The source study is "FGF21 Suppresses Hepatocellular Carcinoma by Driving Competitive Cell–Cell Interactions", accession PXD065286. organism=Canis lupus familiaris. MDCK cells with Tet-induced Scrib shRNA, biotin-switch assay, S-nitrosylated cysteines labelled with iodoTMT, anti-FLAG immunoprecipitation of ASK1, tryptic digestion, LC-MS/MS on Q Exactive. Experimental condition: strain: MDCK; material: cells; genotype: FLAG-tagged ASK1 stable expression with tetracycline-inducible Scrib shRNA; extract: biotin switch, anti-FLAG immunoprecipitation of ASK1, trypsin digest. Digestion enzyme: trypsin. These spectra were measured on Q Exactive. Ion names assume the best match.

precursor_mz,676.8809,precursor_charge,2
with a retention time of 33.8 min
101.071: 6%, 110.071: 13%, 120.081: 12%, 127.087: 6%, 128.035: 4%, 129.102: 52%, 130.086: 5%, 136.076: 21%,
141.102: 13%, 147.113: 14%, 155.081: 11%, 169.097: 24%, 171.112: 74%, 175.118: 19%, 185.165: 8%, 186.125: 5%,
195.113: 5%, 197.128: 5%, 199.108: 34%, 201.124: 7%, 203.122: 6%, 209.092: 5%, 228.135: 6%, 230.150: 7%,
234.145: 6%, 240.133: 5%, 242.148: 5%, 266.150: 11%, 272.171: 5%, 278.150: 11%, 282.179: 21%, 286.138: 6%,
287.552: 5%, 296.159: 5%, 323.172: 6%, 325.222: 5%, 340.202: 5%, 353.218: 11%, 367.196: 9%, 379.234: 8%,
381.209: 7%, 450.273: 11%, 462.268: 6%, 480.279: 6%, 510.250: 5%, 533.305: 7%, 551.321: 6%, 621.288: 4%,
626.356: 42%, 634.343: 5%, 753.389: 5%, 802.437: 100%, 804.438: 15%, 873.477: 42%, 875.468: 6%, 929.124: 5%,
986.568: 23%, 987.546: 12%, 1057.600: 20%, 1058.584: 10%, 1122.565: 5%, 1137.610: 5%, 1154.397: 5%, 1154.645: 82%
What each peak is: 802.437 = y(8), 1154.645 = y(12), 171.112 = a(2), 873.477 = y(9), 626.356 = y(13)++, 199.108 = b(2), 169.097 = int(PA), 986.568 = y(10), 282.179 = int(PAL), 1057.600 = y(11), 175.118 = y(1), 141.102 = int(PA-CO), 266.150 = int(PPA), 278.150 = b(3)-H2O, 450.273 = int(PPALA), 353.218 = int(PALA), 367.196 = b(4), 379.234 = int(PPAL), 201.124 = int(SL), 533.305 = b(6)-H2O, 551.321 = b(6), 480.279 = b(5), 462.268 = b(5)-H2O, 240.133 = int(APA), 195.113 = int(PP), 296.159 = b(3), 1137.610 = y(12)-NH3, 634.343 = y(6)
Candidate peptides:
* TPPALAPASLTSAR [high, 99%]
Molecular formula: C59H101N17O19
Precursor mass error: +0.9 ppm
Cleavages seen: 8 of 13
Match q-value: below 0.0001
From protein: Serine/arginine repetitive matrix 2 (SRRM2, A0A8C0T621)
Taxon: Canis lupus
Residues the ladder does not order: P7-A8, S9-A13